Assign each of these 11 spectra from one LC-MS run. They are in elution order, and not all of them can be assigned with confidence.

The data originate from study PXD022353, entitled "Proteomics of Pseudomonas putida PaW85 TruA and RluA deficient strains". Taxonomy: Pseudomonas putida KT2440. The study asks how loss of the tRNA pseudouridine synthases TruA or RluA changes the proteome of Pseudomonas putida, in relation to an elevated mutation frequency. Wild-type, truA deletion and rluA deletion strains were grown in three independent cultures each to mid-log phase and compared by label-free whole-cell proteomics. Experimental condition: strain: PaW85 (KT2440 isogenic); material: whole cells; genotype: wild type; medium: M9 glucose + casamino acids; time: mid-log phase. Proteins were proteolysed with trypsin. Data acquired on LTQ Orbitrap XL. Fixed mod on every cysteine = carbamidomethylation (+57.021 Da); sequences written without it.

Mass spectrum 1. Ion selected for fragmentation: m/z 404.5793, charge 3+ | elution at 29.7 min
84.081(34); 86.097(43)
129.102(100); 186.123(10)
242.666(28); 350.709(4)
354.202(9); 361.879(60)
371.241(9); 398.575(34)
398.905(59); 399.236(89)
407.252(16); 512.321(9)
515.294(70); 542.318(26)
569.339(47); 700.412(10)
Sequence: LREIGKDRPK 0.90
Modifications: none; Calculated monoisotopic mass: 1210.7146 Da; Cleavages seen: 4 of 9; Species: Pseudomonas putida
Fragment ions:
515.294: y_4
700.412: y_6
350.709: y_6^2
407.252: y_7^2
399.236: b_3
512.321: b_4
569.339: b_5
129.102: y_1-H2O
371.241: a_3
398.575: prec-H2O^3
398.905: prec-NH3^3
186.123: int. GK
84.081: imm K-NH3
86.097: imm L/I

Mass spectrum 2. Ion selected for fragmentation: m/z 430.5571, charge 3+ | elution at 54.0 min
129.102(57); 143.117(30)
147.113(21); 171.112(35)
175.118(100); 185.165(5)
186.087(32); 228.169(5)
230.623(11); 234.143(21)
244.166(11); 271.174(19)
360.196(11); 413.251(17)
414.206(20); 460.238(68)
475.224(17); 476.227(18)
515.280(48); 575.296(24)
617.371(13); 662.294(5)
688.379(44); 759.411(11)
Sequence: KITGDLSDPESK 0.90
Modifications: none; Calculated monoisotopic mass: 1288.6511 Da; Cleavages seen: 5 of 11; Species: Pseudomonas putida
Fragment ions:
147.113: y_1
234.143: y_2
460.238: y_4
230.623: y_4^2
662.294: y_6
515.280: b_5
129.102: y_1-H2O

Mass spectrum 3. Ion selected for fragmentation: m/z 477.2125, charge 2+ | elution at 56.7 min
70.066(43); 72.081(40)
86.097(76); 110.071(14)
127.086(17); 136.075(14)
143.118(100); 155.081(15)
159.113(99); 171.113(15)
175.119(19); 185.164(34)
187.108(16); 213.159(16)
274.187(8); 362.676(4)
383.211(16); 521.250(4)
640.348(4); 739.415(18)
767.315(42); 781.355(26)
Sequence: SVDMCVSR 0.90
Modifications: only the fixed ones; Calculated monoisotopic mass: 952.4106 Da; Cleavages seen: 3 of 7; Species: Pseudomonas putida
Fragment ions:
175.119: y_1
521.250: y_4
767.315: y_6
187.108: b_2
159.113: a_2
72.081: imm V

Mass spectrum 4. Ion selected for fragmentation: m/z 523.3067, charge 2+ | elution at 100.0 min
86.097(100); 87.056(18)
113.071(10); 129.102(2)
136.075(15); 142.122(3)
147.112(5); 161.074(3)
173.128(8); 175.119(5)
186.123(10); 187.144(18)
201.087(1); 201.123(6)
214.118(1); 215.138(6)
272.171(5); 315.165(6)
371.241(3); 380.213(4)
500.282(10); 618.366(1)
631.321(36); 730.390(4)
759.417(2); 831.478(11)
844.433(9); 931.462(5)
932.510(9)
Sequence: ITNVQVIMK 0.95
Modifications: none; Calculated monoisotopic mass: 1044.6002 Da; Cleavages seen: 4 of 8; Species: Pseudomonas putida
Fragment ions:
147.112: y_1
618.366: y_5
831.478: y_7
932.510: y_8
215.138: b_2
129.102: y_1-H2O
187.144: a_2
186.123: int. NV-CO
214.118: int. NV
86.097: imm L/I
87.056: imm N
Likely co-fragmented peptide: LSNVMEVPR, 2+, precursor 522.78. Ions: y_1 175.119, b_2 201.123, y_2 272.171, b_3 315.165, y_3 371.241, y_4 500.282, y_5 631.321, y_6 730.390, y_7 844.433, y_8 931.462

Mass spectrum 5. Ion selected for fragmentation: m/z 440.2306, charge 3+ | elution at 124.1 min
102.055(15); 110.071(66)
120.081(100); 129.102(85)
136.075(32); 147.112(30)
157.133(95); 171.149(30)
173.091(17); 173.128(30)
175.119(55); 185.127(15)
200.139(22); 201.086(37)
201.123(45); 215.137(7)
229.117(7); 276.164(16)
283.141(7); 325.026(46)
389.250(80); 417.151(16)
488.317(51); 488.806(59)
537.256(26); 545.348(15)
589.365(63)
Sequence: CANAAELTVLTR 0.99
Modifications: only the fixed ones; Calculated monoisotopic mass: 1317.6711 Da; Cleavages seen: 6 of 11; Species: Pseudomonas putida
Fragment ions:
175.119: y_1
276.164: y_2
389.250: y_3
488.317: y_4
589.365: y_5
417.151: b_4
102.055: imm E

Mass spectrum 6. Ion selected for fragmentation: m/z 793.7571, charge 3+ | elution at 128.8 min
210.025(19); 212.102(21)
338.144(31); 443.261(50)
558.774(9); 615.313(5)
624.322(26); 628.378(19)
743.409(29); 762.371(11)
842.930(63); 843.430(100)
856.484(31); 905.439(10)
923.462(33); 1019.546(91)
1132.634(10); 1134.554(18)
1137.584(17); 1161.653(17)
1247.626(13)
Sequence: EAHVGLTGGTPNLIYIDGKPAQK 0.90
Modifications: none; Calculated monoisotopic mass: 2378.2594 Da; Cleavages seen: 9 of 22; Species: Pseudomonas putida
Fragment ions:
443.261: y_4
628.378: y_6
743.409: y_7
856.484: y_8
1019.546: y_9
1132.634: y_10
338.144: b_3
923.462: b_10
1134.554: b_12
1247.626: b_13
624.322: b_13^2
905.439: b_10-H2O
558.774: b_12-H2O^2
615.313: b_13-H2O^2
212.102: int. PN

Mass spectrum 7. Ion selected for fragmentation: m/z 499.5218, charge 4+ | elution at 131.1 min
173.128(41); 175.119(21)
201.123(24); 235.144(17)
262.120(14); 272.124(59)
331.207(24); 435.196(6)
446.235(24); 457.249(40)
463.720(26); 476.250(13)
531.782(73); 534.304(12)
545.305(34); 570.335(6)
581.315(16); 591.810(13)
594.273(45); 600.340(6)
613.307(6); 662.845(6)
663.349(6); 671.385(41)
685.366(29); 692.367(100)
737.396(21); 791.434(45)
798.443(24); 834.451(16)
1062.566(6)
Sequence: AKGFPVAYVGDVVGTGSSRK 0.90
Modifications: none; Calculated monoisotopic mass: 1994.0585 Da; Cleavages seen: 7 of 19; Species: Pseudomonas putida
Fragment ions:
534.304: y_5
692.367: y_7
791.434: y_8
1062.566: y_11
531.782: y_11^2
581.315: y_12^2
662.845: y_13^2
600.340: b_6
671.385: b_7
834.451: b_8
272.124: int. VGD
663.349: y_13^2 iso1

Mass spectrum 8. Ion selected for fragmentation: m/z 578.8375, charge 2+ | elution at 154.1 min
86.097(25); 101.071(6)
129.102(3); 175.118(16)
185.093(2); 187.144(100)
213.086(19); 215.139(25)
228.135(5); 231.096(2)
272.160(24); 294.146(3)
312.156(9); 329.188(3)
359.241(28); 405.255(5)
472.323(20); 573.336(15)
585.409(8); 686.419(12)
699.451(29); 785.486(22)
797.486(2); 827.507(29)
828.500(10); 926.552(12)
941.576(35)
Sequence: ETVQNLIALR 0.99
Modifications: none; Calculated monoisotopic mass: 1155.6612 Da; Cleavages seen: 7 of 9; Species: Pseudomonas putida
Fragment ions:
175.118: y_1
359.241: y_3
472.323: y_4
585.409: y_5
699.451: y_6
827.507: y_7
231.096: b_2
213.086: b_2-H2O
312.156: b_3-H2O
86.097: imm L/I
101.071: imm Q

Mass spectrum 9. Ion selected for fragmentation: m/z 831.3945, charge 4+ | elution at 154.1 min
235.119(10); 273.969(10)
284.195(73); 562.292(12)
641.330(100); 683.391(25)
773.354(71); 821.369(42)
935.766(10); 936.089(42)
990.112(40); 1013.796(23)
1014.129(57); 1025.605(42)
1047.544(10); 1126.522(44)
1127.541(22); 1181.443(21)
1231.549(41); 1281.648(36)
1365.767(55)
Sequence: GLLAYTELPHASCDFNHDPHSAIVDASQTR 0.60
Fragment ions:
562.292: y_5
1047.544: y_10
1281.648: y_12
641.330: y_12^2
1231.549: y_22^2
821.369: y_22^3
935.766: y_25^3
990.112: y_26^3
1013.796: y_27^3
284.195: b_3
235.119: int. PH
1014.129: y_27^3 iso1

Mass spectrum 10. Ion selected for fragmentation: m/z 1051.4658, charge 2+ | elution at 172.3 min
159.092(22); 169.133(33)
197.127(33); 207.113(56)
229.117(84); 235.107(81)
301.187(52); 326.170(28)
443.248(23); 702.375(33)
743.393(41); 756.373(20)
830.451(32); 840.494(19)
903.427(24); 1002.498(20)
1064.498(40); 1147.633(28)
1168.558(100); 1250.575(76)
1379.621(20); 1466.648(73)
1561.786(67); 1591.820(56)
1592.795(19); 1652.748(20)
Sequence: AYAGSWSEWGNHPDTPVEV 0.90
Modifications: none; Calculated monoisotopic mass: 2100.9177 Da; Cleavages seen: 7 of 18; Species: Pseudomonas putida
Fragment ions:
443.248: y_4
756.373: y_7
1064.498: y_10
1250.575: y_11
1379.621: y_12
1466.648: y_13
235.107: b_2
229.117: y_2-H2O
207.113: a_2
169.133: int. PV-CO
197.127: int. PV
326.170: int. PVE
159.092: imm W

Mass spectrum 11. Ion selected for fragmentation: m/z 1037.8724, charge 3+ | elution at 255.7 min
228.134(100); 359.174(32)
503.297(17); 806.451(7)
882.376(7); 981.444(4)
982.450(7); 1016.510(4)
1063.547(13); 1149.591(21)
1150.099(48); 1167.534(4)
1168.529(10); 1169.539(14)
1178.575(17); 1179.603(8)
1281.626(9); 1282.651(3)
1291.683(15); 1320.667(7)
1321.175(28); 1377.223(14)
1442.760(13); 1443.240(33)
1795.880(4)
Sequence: VQMIDNLPAVHVNEFIIDEQGFVGWIK 0.90
Modifications: none; Calculated monoisotopic mass: 3110.5899 Da; Cleavages seen: 9 of 26; Species: Pseudomonas putida
Fragment ions:
503.297: y_4
806.451: y_7
1063.547: y_9
1178.575: y_10
1291.683: y_11
1149.591: y_20^2
1320.667: y_23^2
1377.223: y_24^2
1442.760: y_25^2
228.134: b_2
359.174: b_3
1016.510: b_18-NH3^2
1150.099: y_20^2 iso1